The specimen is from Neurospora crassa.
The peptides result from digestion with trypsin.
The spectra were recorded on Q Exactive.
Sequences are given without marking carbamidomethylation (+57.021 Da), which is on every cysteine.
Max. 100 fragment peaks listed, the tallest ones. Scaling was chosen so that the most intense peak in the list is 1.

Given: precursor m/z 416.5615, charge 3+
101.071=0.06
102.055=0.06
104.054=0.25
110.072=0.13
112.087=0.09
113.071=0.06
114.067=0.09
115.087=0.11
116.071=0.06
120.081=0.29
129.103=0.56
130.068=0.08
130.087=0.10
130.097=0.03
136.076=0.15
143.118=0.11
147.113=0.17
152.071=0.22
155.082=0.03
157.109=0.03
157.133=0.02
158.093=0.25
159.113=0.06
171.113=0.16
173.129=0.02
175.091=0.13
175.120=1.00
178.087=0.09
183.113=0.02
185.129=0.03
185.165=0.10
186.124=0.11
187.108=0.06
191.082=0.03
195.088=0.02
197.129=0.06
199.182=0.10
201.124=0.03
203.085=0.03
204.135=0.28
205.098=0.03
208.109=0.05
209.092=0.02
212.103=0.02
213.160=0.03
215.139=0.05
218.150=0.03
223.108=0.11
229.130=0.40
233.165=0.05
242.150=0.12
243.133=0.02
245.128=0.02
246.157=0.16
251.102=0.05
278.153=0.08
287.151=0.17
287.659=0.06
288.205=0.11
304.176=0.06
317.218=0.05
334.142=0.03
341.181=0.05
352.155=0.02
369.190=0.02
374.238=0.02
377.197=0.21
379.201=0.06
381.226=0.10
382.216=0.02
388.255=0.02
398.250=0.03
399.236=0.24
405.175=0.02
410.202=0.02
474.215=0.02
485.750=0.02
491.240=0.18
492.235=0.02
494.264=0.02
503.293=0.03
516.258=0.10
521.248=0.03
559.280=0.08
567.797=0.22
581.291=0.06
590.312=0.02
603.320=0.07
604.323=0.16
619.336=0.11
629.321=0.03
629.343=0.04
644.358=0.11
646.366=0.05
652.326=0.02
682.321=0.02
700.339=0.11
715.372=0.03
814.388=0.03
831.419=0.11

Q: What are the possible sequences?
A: LFRPDKNMAR
Confidence in the match: 0.99
Other contenders: n/a

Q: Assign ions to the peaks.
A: y1 = 175.12, y2 = 246.16, y3 = 377.20, y4 = 491.24, y5 = 619.34, y7 = 831.42, y8 2+ = 494.26, y9 2+ = 567.80, b5 = 629.34, y1-H2O = 157.11, y1-NH3 = 158.09, y2-NH3 = 229.13, y4-NH3 = 474.22, y7-NH3 = 814.39, y8-NH3 2+ = 485.75, y9-NH3 2+ = 559.28, a2 = 233.17, PDK internal = 341.18, RPD internal = 369.19, FRPD internal = 516.26, imm M = 104.05, imm R-NH3 = 112.09, imm F = 120.08

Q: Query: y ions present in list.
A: y1, y2, y3, y4, y5, y7, y8 and y9.

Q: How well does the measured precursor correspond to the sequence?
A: Calculated m/z: 416.5608; error: +1.8 ppm.